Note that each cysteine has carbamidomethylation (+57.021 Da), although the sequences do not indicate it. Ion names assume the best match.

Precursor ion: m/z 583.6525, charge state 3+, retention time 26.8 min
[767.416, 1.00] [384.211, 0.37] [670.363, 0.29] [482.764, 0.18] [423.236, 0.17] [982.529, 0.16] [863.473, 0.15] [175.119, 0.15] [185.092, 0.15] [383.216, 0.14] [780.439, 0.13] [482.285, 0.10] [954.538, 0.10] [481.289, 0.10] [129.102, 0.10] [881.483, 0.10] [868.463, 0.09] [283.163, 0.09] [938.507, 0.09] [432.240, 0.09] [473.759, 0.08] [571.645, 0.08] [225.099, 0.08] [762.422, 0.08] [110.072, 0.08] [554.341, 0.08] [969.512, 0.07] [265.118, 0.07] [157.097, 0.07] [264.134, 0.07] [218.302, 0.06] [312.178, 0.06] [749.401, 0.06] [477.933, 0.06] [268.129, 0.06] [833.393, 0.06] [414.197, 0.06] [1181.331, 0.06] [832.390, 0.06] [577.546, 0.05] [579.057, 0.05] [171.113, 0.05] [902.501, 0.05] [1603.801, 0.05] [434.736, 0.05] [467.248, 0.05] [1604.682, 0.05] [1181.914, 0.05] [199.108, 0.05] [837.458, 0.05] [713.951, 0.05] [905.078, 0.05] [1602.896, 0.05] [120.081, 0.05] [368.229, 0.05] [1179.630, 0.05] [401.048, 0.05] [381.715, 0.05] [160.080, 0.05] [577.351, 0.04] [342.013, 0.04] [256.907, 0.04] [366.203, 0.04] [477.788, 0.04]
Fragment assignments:
110.072	H immonium
157.097	int. PS-CO
171.113	int. VA
175.119	y_1
185.092	int. PS
199.108	int. TP
312.178	y_2
381.715	b_7-H2O++
383.216	y_3
384.211	y_7++
414.197	int. NTPT
432.240	b_8-H2O++
434.736	y_8++
481.289	b_4
482.285	y_4
482.764	b_9-H2O++
670.363	y_6
749.401	y_7-H2O
762.422	b_7-H2O
767.416	y_7
780.439	b_7
863.473	b_8-H2O
868.463	y_8
881.483	b_8
954.538	a_9
969.512	y_9
982.529	b_9
Candidate peptides:
#1 RPINTPTTTPSTVAHR, probability 99%
Chemical formula: C74H125N25O24
Calculated monoisotopic mass: 1747.9329 Da
Explained intensity: 64%
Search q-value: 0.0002
Organism: Phaffia rhodozyma
Observed mass: 1747.936 Da

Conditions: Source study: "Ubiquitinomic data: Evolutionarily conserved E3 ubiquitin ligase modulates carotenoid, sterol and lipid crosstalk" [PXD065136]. Taxonomy: Phaffia rhodozyma. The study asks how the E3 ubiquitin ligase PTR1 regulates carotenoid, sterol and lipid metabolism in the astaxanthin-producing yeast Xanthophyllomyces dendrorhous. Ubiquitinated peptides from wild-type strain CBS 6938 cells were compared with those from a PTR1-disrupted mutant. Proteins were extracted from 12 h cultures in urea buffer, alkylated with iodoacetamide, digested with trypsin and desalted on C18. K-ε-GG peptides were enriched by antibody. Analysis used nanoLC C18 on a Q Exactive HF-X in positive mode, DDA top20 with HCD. Conditions of this sample: strain: CBS 6938; genotype: wild type; material: cells; time: 12 h culture; extract: K-ε-GG ubiquitin remnant peptide enrichment. Digest: trypsin. Which instrument and fragmentation? Q Exactive HF-X and HCD.